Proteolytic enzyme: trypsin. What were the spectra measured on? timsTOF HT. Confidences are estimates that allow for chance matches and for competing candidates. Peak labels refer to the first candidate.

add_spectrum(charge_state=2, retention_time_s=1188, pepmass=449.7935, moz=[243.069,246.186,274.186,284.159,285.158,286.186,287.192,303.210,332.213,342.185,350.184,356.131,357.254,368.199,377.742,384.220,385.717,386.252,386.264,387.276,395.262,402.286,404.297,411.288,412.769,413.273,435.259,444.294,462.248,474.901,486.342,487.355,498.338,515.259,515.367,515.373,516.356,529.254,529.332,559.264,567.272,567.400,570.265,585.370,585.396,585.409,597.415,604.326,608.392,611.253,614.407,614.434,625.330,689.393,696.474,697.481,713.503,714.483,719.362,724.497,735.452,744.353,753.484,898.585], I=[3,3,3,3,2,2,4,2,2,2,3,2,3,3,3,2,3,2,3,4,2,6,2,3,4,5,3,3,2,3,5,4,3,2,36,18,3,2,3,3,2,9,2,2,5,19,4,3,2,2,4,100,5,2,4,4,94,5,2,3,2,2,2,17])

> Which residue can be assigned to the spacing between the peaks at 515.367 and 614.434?
Spacing 99.067 -> valine (V), residue mass 99.068.

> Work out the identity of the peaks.
614.434 y5 | 713.503 y6 | 515.367 y4 | 898.585 prec | 402.286 y3 | 597.415 y5-NH3 | 696.474 y6-NH3 | 412.769 y7-NH3++ | 498.338 y4-NH3 | 357.254 y6++ | 384.220 b4 | 285.158 b3 | 303.210 y2 | 735.452 b7-NH3 | 286.186 y2-NH3

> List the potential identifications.
GQVVLVRK (99%)